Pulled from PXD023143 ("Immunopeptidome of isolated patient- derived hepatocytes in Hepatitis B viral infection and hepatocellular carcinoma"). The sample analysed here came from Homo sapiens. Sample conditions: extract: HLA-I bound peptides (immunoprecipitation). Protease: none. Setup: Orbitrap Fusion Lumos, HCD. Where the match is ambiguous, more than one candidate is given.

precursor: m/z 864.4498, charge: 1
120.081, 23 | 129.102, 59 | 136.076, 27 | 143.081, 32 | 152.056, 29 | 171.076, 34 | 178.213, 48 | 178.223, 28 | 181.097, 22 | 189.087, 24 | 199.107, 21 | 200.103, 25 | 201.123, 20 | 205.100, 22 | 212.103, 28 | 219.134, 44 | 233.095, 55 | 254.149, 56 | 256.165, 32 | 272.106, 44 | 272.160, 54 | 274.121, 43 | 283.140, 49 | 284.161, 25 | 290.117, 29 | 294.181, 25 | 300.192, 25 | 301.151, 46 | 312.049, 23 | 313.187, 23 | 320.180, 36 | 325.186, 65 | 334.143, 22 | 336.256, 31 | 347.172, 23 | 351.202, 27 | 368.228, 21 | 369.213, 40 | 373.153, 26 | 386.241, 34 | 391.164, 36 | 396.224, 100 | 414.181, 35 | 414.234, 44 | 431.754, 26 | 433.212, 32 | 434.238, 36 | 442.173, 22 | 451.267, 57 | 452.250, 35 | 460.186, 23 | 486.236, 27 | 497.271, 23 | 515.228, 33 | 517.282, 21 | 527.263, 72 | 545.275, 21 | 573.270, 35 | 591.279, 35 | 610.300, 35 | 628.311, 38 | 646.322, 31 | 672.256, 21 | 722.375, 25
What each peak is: [(143.081, "b2"), (201.123, "y2-H2O"), (219.134, "y2"), (254.149, "int LGT-H2O"), (256.165, "b3"), (272.106, "int GTM-H2O"), (272.160, "int LGT"), (290.117, "int GTM"), (313.187, "b4"), (320.180, "y3"), (334.143, "int TMT"), (386.241, "a5"), (391.164, "int GTMT"), (396.224, "b5-H2O"), (414.234, "b5"), (433.212, "y4-H2O"), (517.282, "a6"), (527.263, "b6-H2O"), (545.275, "b6"), (591.279, "y6-H2O"), (628.311, "b7-H2O"), (646.322, "b7"), (722.375, "y7")]
Match: AALGTMTSL - 99%
Modifications: none; Formula: C36H65N9O13S; Precursor mass error: +0.3 ppm; Explained intensity: 40%; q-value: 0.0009; Stretches of unproven order: S8-L9